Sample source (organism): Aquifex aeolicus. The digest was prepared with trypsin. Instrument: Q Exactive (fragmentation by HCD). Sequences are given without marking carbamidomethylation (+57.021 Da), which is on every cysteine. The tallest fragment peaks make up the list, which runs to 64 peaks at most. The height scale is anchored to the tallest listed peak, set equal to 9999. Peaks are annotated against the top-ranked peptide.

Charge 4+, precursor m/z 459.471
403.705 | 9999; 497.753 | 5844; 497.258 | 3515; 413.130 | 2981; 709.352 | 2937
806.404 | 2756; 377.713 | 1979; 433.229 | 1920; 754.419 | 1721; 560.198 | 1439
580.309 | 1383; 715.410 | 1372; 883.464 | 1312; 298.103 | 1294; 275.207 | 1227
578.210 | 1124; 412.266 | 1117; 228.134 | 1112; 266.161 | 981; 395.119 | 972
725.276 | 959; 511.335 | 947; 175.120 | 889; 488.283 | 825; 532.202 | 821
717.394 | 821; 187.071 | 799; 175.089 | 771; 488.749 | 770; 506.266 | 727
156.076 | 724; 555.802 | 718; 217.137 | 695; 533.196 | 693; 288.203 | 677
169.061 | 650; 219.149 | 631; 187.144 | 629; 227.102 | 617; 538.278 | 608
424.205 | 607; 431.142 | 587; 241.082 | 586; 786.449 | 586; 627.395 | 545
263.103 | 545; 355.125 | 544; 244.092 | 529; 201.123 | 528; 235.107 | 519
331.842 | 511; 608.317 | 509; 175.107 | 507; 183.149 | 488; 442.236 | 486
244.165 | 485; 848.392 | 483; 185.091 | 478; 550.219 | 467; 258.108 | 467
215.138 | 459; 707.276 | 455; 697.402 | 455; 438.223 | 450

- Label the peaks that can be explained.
  169.061 -> b2-18, 187.071 -> b2, 228.134 -> int(VQ), 235.107 -> int(DF-28), 244.092 -> int(EGG), 258.108 -> int(QE), 263.103 -> int(DF), 266.161 -> int(HK), 275.207 -> y2, 298.103 -> b3-18, 377.713 -> y7^2+, 412.266 -> y3, 413.130 -> b4-18, 431.142 -> b4, 433.229 -> y8-18^2+, 442.236 -> y8^2+, 497.258 -> y9-18^2+, 497.753 -> y9-17^2+, 506.266 -> y9^2+, 511.335 -> y4, 555.802 -> y10^2+, 560.198 -> b5-18, 578.210 -> b5, 697.402 -> y6, 707.276 -> b6-18, 725.276 -> b6, 754.419 -> y7, 883.464 -> y8

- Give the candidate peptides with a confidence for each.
  EGEDFFVQEGGEVHKK [confident]

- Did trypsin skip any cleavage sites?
  1 missed, following K15.